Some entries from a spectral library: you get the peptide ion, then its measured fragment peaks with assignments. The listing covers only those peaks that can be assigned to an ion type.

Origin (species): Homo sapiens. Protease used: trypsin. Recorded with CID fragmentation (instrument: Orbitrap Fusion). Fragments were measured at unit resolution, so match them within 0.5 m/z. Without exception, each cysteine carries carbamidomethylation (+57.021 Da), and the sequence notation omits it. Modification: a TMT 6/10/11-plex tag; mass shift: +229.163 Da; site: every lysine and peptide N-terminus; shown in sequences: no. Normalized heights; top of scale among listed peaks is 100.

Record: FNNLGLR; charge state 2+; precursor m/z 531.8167
1) 158.11;4 y1-NH3
2) 175.13;15 y1
3) 271.18;6 y2-NH3
4) 288.21;6 y2
5) 328.30;11 y3-NH3
6) 345.40;6 y3
7) 349.25;6 a1
8) 377.22;11 b1
9) 441.26;2 y4-NH3
10) 458.37;7 y4
11) 491.43;8 b2
12) 523.26;100 prec-H2O 2+
13) 572.38;5 y5
14) 588.29;2 b3-NH3
15) 605.34;31 b3
16) 606.44;6 b3 iso1
17) 686.54;24 y6
18) 690.34;10 a4
19) 718.32;31 b4
20) 775.33;54 b5
21) 776.43;10 b5 iso1
22) 888.32;43 b6
23) 889.39;9 b6 iso1
Confidence in the match: 0.99

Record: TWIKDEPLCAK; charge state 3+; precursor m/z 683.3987
1) 331.32;3 b1
2) 376.33;12 y1
3) 447.40;8 y2
4) 517.29;6 b2
5) 552.28;100 b5 2+
6) 607.41;13 y3
7) 616.79;59 b6 2+
8) 630.37;7 b3
9) 665.20;14 b7 2+
10) 710.13;9 y8 2+
11) 721.78;11 b8 2+
12) 817.28;31 y5
13) 818.37;15 y5 iso1
14) 859.63;17 y10 2+
Confidence in the match: 0.99

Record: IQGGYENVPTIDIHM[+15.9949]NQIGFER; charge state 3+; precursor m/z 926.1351
1) 508.39;13 y4
2) 545.99;16 b8 2+
3) 574.26;11 y9 2+
4) 631.04;15 y10 2+
5) 748.28;11 b5
6) 844.04;42 y14 2+
7) 863.31;100 y7
8) 883.88;19 b14 2+
9) 893.24;16 y15 2+
10) 950.52;27 y16 2+
11) 957.49;8 b15 2+
12) 991.26;29 b7
13) 1010.17;15 y8
14) 1011.16;8 y8 iso1
15) 1014.34;5 b16 2+
16) 1090.34;62 b8
17) 1091.50;13 b8 iso1
18) 1134.99;16 b18 2+
19) 1147.23;18 y9
20) 1148.30;8 y9 iso1
21) 1375.56;9 y11
22) 1516.80;19 b12
23) 1517.76;8 b12 iso1
24) 1629.92;8 b13
25) 1630.89;5 b13 iso1
26) 1686.92;12 y14
27) 1687.94;8 y14 iso1
Confidence in the match: 0.99